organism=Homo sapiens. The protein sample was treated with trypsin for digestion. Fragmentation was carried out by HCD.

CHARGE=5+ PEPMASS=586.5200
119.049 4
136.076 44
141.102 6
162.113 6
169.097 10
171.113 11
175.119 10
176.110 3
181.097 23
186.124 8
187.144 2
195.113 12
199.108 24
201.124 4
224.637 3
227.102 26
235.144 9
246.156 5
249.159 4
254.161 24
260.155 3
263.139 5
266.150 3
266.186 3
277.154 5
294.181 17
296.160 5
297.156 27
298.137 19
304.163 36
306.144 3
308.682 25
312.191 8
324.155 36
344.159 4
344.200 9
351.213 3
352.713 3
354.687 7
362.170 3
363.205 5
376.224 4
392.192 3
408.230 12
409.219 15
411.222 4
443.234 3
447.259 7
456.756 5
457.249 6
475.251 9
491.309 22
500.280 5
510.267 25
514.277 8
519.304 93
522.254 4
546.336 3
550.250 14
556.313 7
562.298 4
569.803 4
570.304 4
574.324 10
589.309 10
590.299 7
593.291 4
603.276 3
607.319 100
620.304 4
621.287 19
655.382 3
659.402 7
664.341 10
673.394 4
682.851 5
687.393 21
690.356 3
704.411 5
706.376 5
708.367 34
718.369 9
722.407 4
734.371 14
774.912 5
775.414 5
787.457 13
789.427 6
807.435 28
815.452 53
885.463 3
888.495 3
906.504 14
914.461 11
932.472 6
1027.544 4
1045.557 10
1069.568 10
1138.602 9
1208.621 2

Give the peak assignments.
175.119 y1
246.156 y2
409.219 y3
510.267 y4
607.319 y5
304.163 y5²⁺
708.367 y6
354.687 y6²⁺
807.435 y7
906.504 y8
1069.568 y9
254.161 b2
351.213 b3
176.110 b3²⁺
224.637 b4²⁺
519.304 b5
260.155 b5²⁺
308.682 b6²⁺
687.393 b7
344.200 b7²⁺
815.452 b8
408.230 b8²⁺
456.756 b9²⁺
1138.602 b11
569.803 b11²⁺
682.851 b13²⁺
718.369 b14²⁺
774.912 b15²⁺
392.192 y3-NH3
589.309 y5-H2O
590.299 y5-NH3
690.356 y6-H2O
789.427 y7-H2O
888.495 y8-H2O
491.309 a5
659.402 a7
787.457 a8
141.102 int. PA-CO
169.097 int. PA
171.113 int. PT-CO
181.097 int. PT-H2O
195.113 int. PP
199.108 int. PT
201.124 int. VT
227.102 int. PE
235.144 int. YV-CO
249.159 int. IY-CO
263.139 int. YV
266.150 int. PPA
277.154 int. IY
294.181 int. LPT-H2O
297.156 int. PAQ
298.137 int. PEA
306.144 int. PPE-H2O
312.191 int. LPT
324.155 int. PPE
344.159 int. PTY-H2O
362.170 int. PTY
363.205 int. PPPA
376.224 int. IYV
411.222 int. PEAL
475.251 int. PTIY
550.250 int. PPEPE
562.298 int. PPAPAQ
574.324 int. PTIYV
620.304 int. PAQPPE
621.287 int. PPEPEA
673.394 int. PTIYVV
136.076 immonium Y
570.304 b11²⁺ 13C
775.414 b15²⁺ 13C

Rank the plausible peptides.
RPPPAPAQPPEPEALPTIYVVTPTYAR (0.99)

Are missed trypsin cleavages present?
There are none.

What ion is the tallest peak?
At m/z 607.319: y5, corresponding to the last 5 residues (PTYAR), charge 1+.